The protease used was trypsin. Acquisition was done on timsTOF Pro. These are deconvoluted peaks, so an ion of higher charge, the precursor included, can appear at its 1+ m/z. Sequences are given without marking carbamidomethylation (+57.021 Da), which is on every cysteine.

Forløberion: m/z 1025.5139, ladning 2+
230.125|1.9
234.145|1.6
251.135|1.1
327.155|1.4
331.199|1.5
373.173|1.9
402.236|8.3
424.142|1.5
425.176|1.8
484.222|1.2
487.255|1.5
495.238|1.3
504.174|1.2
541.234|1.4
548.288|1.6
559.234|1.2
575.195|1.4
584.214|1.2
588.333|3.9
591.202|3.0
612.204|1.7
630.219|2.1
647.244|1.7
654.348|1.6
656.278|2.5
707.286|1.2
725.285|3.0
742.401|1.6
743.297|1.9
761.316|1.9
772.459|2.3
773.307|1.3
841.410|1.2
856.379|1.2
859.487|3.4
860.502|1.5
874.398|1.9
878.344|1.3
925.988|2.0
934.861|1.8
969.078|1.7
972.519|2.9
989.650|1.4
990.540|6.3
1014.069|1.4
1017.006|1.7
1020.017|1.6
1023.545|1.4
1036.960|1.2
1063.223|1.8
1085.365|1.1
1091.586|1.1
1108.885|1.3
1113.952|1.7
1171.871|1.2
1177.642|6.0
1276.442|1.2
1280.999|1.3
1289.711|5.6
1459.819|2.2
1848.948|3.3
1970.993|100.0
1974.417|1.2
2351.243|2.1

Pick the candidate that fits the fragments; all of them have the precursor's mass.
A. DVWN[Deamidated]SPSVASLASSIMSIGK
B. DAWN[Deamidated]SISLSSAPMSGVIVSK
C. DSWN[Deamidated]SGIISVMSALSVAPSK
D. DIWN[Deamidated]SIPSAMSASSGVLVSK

C = DSWN[Deamidated]SGIISVMSALSVAPSK.

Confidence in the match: 0.95
Assignments:
234.145 → y2
331.199 → y3
373.173 → internal-N[Deamidated]SGI
402.236 → y4
487.255 → y10-NH3(2+)
504.174 → b4
588.333 → y6
591.202 → b5
630.219 → b6-H2O
743.297 → b7-H2O
761.316 → b7
772.459 → y8
856.379 → b8-H2O
859.487 → y9
874.398 → b8
972.519 → y10-H2O
990.540 → y10
1017.006 → precursor-NH3(2+)
1289.711 → y13
1459.819 → y15